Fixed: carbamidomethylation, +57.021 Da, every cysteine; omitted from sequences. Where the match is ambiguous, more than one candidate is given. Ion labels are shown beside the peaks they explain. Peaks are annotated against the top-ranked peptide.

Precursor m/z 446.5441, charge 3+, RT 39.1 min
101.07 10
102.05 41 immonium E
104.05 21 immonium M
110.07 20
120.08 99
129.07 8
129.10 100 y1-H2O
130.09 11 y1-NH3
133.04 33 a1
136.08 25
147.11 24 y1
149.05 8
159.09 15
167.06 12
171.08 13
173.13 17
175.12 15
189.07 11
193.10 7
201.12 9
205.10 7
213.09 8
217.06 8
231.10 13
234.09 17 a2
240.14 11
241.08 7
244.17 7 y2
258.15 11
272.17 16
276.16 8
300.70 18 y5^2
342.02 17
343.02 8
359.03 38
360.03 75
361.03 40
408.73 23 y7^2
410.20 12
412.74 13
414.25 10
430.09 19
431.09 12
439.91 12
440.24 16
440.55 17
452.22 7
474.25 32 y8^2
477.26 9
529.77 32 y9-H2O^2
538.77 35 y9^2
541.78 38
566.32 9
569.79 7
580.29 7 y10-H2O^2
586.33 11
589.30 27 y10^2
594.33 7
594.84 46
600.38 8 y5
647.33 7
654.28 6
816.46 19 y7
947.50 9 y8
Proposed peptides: {"CTEMSELRSPK": "almost certain"}
Monoisotopic mass: 1336.6115 Da
Precursor mass error: -0.8 ppm
Cleavages seen: 7 of 10
Measured neutral mass: 1336.610 Da
Cleavage: one end was not made by the enzyme

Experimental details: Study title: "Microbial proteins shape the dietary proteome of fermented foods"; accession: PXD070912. Experimental condition: material: tempeh; extract: SDS lysate, S-Trap tryptic peptides. The protein sample was treated with trypsin for digestion. Acquisition: HCD on Orbitrap Exploris 480.